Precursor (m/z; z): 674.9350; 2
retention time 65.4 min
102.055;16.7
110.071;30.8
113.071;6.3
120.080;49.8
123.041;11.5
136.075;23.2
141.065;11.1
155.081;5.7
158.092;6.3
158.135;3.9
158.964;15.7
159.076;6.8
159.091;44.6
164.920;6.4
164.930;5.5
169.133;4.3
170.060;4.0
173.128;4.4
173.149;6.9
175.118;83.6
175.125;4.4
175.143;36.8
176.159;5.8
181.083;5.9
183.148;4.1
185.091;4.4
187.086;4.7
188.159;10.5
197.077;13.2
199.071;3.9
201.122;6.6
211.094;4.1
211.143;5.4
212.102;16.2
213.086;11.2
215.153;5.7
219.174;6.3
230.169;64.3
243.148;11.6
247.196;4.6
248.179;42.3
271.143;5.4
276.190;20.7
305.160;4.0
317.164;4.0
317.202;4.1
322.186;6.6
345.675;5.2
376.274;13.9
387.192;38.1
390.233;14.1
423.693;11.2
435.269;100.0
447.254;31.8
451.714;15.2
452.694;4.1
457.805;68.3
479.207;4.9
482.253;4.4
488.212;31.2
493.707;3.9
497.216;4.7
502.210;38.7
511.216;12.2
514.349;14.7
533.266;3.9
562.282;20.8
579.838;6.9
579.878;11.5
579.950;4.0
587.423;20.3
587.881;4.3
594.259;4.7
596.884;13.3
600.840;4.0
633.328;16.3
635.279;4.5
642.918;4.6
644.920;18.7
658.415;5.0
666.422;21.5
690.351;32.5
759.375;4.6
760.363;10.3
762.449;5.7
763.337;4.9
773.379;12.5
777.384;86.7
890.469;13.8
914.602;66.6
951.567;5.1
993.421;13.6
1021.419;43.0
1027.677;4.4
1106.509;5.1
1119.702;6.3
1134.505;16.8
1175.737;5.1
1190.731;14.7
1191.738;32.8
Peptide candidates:
* [+229.1629]-K[+229.1629]VLDIFR - 70%
Neutral mass: 1347.855 Da
Assignments: [(175.118, "y1"), (322.186, "y2"), (435.269, "y3"), (762.449, "y6"), (587.423, "b1"), (914.602, "b4"), (457.805, "b4²⁺"), (1027.677, "b5"), (514.349, "b5²⁺"), (587.881, "b6²⁺"), (158.092, "y1-NH3"), (305.160, "y2-NH3"), (533.266, "y4-NH3"), (666.422, "precursor-NH3²⁺"), (120.080, "imm. F"), (230.169, "whole tag")]

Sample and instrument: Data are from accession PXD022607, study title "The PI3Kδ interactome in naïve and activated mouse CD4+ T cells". The sample was sourced from Mus musculus. Conditions of this sample: material: CD4+ T cell blasts; extract: streptavidin affinity purification; mixed: p110δ-AviTag vs control pull-down, unstimulated vs TCR-stimulated. The sample was digested using trypsin. Fragmentation was carried out by HCD, with Q Exactive Plus as the instrument.